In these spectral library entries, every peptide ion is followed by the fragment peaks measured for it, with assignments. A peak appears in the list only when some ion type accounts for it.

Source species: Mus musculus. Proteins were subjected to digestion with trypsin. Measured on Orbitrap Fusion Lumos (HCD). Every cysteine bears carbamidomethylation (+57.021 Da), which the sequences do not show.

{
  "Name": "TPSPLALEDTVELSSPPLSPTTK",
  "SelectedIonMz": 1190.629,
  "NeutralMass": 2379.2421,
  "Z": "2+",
  "peakList": [[199.107,154,"b(2)"],[282.181,189,"internal PLA"],[446.259,339,"y(4)"],[533.292,285,"y(5)"],[567.316,267,"b(6)"],[662.393,132,"b(7)-H2O"],[743.429,165,"y(7)"],[840.484,999,"y(8)"],[927.514,257,"y(9)"],[1014.541,280,"y(10)"],[1256.680,169,"y(12)"],[1355.718,156,"y(13)"],[1700.849,144,"y(16)"]]
}
Chance of being right: 0.99

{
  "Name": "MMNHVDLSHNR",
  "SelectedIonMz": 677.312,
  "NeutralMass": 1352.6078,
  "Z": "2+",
  "peakList": [[175.117,243,"y(1)"],[263.087,121,"b(2)"],[486.187,308,"a(4)"],[489.244,203,"y(8)++"],[513.250,339,"y(4)"],[514.185,237,"b(4)"],[537.752,118,"y(9)-NH3++"],[546.266,329,"y(9)++"],[611.788,219,"y(10)++"],[613.257,205,"b(5)"],[626.329,573,"y(5)"],[668.787,687,"parent-NH3++"],[728.276,212,"b(6)"],[741.353,999,"y(6)"],[840.422,806,"y(7)"],[977.481,214,"y(8)"],[1091.503,189,"y(9)"]]
}
Chance of being right: 0.99